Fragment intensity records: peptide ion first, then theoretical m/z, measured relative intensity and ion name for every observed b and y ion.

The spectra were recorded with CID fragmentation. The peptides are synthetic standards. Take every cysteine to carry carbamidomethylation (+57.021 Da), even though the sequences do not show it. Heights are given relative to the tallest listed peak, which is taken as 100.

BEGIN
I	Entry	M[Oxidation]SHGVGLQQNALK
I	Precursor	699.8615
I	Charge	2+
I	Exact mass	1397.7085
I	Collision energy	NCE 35
#Ion m/z, intensity (%), assignment
582.8278, 100, y11++
871.4996, 47, y8
1027.5895, 42, y10
528.2235, 15, b5
970.5680, 13, y9
570.2667, 11, b11++
573.3355, 8, y5
1252.6102, 8, b12
826.3876, 6, b8
626.8088, 6, b12++
1139.5262, 6, b11
814.4781, 5, y7
429.1551, 5, b4
445.2769, 4, y4
954.4462, 4, b9
372.1336, 4, b3
260.1969, 4, y2
585.2449, 4, b6
534.7482, 3, b10++
1164.6484, 3, y11
1068.4891, 2, b10
436.2534, 2, y8++
331.2340, 2, y3
514.2984, 2, y10++
1251.6804, 1, y12
477.7267, 1, b9++
235.0747, 1, b2
701.3940, 1, y6
351.2007, 1, y6++
413.6974, 1, b8++
293.1261, 1, b6++
349.6682, 1, b7++
698.3290, 1, b7
END

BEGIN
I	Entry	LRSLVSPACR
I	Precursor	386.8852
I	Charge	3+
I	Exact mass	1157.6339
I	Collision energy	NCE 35
#Ion m/z, intensity (%), assignment
252.1234, 100, y4++
295.6394, 79, y5++
328.7081, 60, b6++
503.2395, 51, y4
569.3770, 35, b5
656.4090, 35, b6
590.2715, 15, y5
285.1921, 14, b5++
406.1867, 9, y3
523.2822, 7, y9++
377.2345, 6, b7++
470.3085, 6, b4
335.1496, 3, y2
412.7531, 2, b8++
345.1736, 2, y6++
357.2245, 2, b3
270.1924, 1, b2
175.1190, 1, y1
235.6579, 1, b4++
492.7684, 1, b9++
445.2317, 1, y8++
401.7156, 1, y7++
689.3399, 1, y6
753.4617, 1, b7
168.0784, 1, y2++
203.5970, 1, y3++
179.1159, 1, b3++
824.4988, 1, b8
END

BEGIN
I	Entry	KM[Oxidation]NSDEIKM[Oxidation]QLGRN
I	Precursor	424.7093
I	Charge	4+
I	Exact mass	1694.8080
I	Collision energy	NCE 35
#Ion m/z, intensity (%), assignment
346.1833, 100, y3
619.2812, 100, b10++
488.2738, 63, y8++
552.7952, 48, y9++
450.8846, 37, b11+++
413.1899, 27, b10+++
296.6234, 25, b5++
436.2188, 24, y11+++
361.1447, 21, b6++
407.2082, 20, y10+++
610.3086, 20, y10++
431.7318, 20, y7++
592.2396, 12, b5
325.8517, 10, y8+++
288.1570, 9, y7+++
555.2519, 9, b9++
459.2674, 8, y4
721.2821, 8, b6
521.9254, 8, b13+++
390.1806, 7, b3
477.2126, 6, b4
474.2332, 5, y12+++
367.6843, 4, y6++
587.3260, 3, y5
370.5037, 3, b9+++
230.1373, 3, y4++
239.1099, 3, b4++
133.0608, 2, y1
289.1619, 2, y2
481.7342, 2, b8++
276.1376, 2, b2
469.8917, 1, b12+++
704.3340, 1, b12++
173.5953, 1, y3++
834.3662, 1, b7
734.3614, 1, y6
962.4612, 1, b8
321.4919, 1, b8+++
294.1666, 1, y5++
862.4564, 1, y7
675.8232, 1, b11++
145.0846, 1, y2++
782.3845, 1, b13++
1109.4966, 1, b9
END

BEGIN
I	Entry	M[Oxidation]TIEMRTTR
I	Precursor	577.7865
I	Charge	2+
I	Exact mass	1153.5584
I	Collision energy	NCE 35
#Ion m/z, intensity (%), assignment
332.6816, 100, y5++
664.3559, 69, y5
980.4540, 41, b8
504.2688, 34, y8++
491.2170, 31, b4
377.2143, 25, y3
453.7449, 21, y7++
276.1666, 19, y2
175.1190, 19, y1
249.0903, 18, b2
778.3586, 12, b6
362.1744, 11, b3
533.3154, 8, y4
879.4063, 7, b7
793.3985, 7, y6
440.2068, 6, b7++
397.2029, 6, y6++
622.2575, 6, b5
906.4825, 2, y7
267.1613, 1, y4++
END

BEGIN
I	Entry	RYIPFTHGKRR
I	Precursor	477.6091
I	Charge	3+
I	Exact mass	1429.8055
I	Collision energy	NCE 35
#Ion m/z, intensity (%), assignment
458.2454, 100, b7++
628.8542, 62, b10++
637.8594, 58, y10++
459.3150, 43, y3
451.2594, 37, y7++
175.1190, 22, y1
516.3365, 20, y4
327.2013, 15, y5++
499.7858, 14, y8++
677.3770, 13, b5
778.4246, 12, b6
389.7159, 12, b6++
550.8036, 9, b9++
217.1315, 8, b3++
258.6719, 6, y4++
331.2201, 5, y2
265.6579, 5, b4++
339.1921, 4, b5++
653.3954, 3, y5
377.7252, 3, y6++
320.1717, 2, b2
230.1611, 2, y3++
1100.6000, 2, b9
166.1137, 2, y2++
998.5643, 2, y8
754.4431, 1, y6
915.4835, 1, b7
END

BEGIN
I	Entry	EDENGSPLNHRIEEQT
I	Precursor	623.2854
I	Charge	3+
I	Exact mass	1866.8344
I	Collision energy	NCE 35
#Ion m/z, intensity (%), assignment
690.8469, 100, y12++
812.3897, 83, y14++
810.8661, 43, b14++
747.8684, 39, y13++
662.3362, 29, y11++
729.2686, 12, b7
869.9032, 9, y15++
746.3448, 9, b13++
488.1623, 7, b4
570.2938, 6, y9++
245.0768, 6, b2
506.2093, 5, y4
377.1667, 5, y3
374.1194, 4, b3
513.7518, 4, y8++
248.1241, 4, y2
456.7303, 3, y7++
547.2309, 3, b10++
912.4534, 2, y7
632.2158, 2, b6
775.3945, 2, y6
1026.4963, 2, y8
388.2009, 1, y6++
END

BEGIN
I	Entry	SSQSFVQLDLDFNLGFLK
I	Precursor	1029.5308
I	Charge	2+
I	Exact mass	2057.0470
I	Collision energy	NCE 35
#Ion m/z, intensity (%), assignment
1181.6201, 100, y10
1422.7627, 76, y12
1294.7042, 60, y11
953.5091, 51, y8
1521.8312, 42, y13
838.4822, 33, y7
1066.5931, 31, y9
877.4414, 30, b8
691.4138, 20, y6
992.4683, 18, b9
1105.5524, 16, b10
464.2867, 16, y4
1594.7748, 15, b14
636.2988, 15, b6
1220.5793, 14, b11
577.3708, 11, y5
942.4987, 11, y16++
878.4694, 11, y15++
1367.6478, 10, b12
764.3574, 9, b7
1651.7963, 8, b15
1755.9316, 7, y15
407.2653, 7, y3
1481.6907, 7, b13
1798.8646, 6, b16
1668.8995, 6, y14
537.2303, 5, b5
1911.9487, 5, b17
761.4192, 4, y13++
834.9534, 4, y14++
986.0148, 3, y17++
390.1619, 2, b4
591.3137, 1, y10++
1883.9902, 1, y16
303.1299, 1, b3
END

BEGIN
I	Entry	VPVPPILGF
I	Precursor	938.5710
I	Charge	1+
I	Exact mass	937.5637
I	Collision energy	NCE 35
#Ion m/z, intensity (%), assignment
643.3813, 100, y6
716.4705, 19, b7
773.4920, 7, b8
603.3865, 5, b6
546.3286, 3, y5
742.4498, 3, y7
839.5026, 2, y8
393.2496, 2, b4
336.1918, 1, y3
490.3024, 1, b5
449.2758, 1, y4
296.1969, 1, b3
END

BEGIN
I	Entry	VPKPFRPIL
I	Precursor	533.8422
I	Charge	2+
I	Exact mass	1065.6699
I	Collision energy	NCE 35
#Ion m/z, intensity (%), assignment
742.4610, 100, y6
435.7816, 75, y7++
484.3080, 38, y8++
870.5560, 12, y7
325.2234, 12, b3
468.2949, 11, b8++
371.7342, 5, y6++
197.1284, 5, b2
645.4083, 3, y5
725.4457, 3, b6
967.6088, 1, y8
342.2387, 1, y3
498.3398, 1, y4
411.7529, 1, b7++
569.3446, 1, b5
422.2762, 1, b4
935.5825, 1, b8
245.1860, 1, y2
822.4985, 1, b7
363.2265, 1, b6++
323.2078, 1, y5++
285.1759, 1, b5++
249.6736, 1, y4++
END

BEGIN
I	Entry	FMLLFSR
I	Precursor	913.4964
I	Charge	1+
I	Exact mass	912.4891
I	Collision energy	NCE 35
#Ion m/z, intensity (%), assignment
392.2002, 100, b3
505.2843, 38, b4
652.3527, 27, b5
279.1162, 27, b2
522.3035, 24, y4
739.3848, 19, b6
766.4280, 14, y6
635.3875, 14, y5
409.2194, 5, y3
262.1510, 1, y2
END

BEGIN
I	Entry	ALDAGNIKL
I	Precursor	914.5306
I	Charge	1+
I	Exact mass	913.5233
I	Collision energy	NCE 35
#Ion m/z, intensity (%), assignment
615.3824, 100, y6
655.3409, 93, b7
542.2569, 34, b6
730.4094, 24, y7
783.4359, 10, b8
544.3453, 10, y5
487.3239, 5, y4
373.2809, 4, y3
371.1925, 4, b4
300.1554, 4, b3
843.4935, 3, y8
428.2140, 3, b5
260.1969, 2, y2
END

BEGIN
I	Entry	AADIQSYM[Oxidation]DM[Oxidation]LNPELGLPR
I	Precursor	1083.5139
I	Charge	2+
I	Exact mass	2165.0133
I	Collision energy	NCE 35
#Ion m/z, intensity (%), assignment
781.4567, 100, y7
1385.5712, 51, b12
895.4996, 28, y8
1894.8561, 19, b17
1271.5282, 17, b11
442.2773, 16, y4
1667.7767, 16, y14
555.3613, 12, y5
1724.7506, 11, b15
1417.6814, 11, y12
1270.6460, 11, y11
896.3818, 11, b8
1008.5837, 9, y9
898.4213, 8, y15++
1155.6190, 7, y10
1580.7448, 6, y13
1011.4088, 5, b9
1611.6665, 5, b14
954.9633, 5, y16++
1158.4442, 4, b10
1012.4768, 3, y17++
1781.7721, 3, b16
1047.9954, 2, y18++
749.3464, 2, b7
684.4039, 2, y6
499.2511, 2, b5
586.2831, 2, b6
385.2558, 2, y3
1795.8353, 2, y15
1482.6239, 1, b13
834.3920, 1, y14++
371.1925, 1, b4
790.8760, 1, y13++
635.8267, 1, y11++
1991.9089, 1, b18
709.3444, 1, y12++
578.3132, 1, y10++
END